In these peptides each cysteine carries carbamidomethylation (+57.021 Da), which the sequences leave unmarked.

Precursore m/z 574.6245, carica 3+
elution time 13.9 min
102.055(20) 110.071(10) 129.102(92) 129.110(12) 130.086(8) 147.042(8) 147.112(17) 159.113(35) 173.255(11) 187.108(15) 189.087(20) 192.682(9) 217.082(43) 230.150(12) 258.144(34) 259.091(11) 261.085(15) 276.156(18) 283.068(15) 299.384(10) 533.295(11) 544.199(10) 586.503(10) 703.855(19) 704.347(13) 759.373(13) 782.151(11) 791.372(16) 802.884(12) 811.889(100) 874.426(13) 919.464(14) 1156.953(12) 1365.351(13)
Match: VSEEETKKEEKEEK (99%)
PTMs: none; Molecular formula: C71H120N18O31; Calculated mass: 1720.8367 Da; Precursor error: +8.7 ppm; Share of listed intensity explained: 75%; Measured neutral mass: 1720.852 Da; Order not fixed by the main ion series: E4-K7, K11-E12
Peak labels:
- 102.06: imm E
- 129.10: y(1)-18
- 130.09: y(1)-17
- 147.11: y(1)
- 159.11: a(2)
- 187.11: b(2)
- 189.09: SE-28 internal
- 217.08: SE internal
- 230.15: TK internal
- 258.14: y(2)-18
- 259.09: EE internal
- 276.16: y(2)
- 533.30: y(4)
- 703.86: y(11)^2
- 759.37: y(12)-18^2
- 791.37: y(6)
- 802.88: y(13)-18^2
- 811.89: y(13)^2
- 919.46: y(7)

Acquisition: Species of origin: Homo sapiens. Recorded for this sample: material: breast tumour tissue (FFPE) spiked with super-SILAC mix. Enzymatic digestion was performed using trypsin. Spectra were acquired by HCD fragmentation.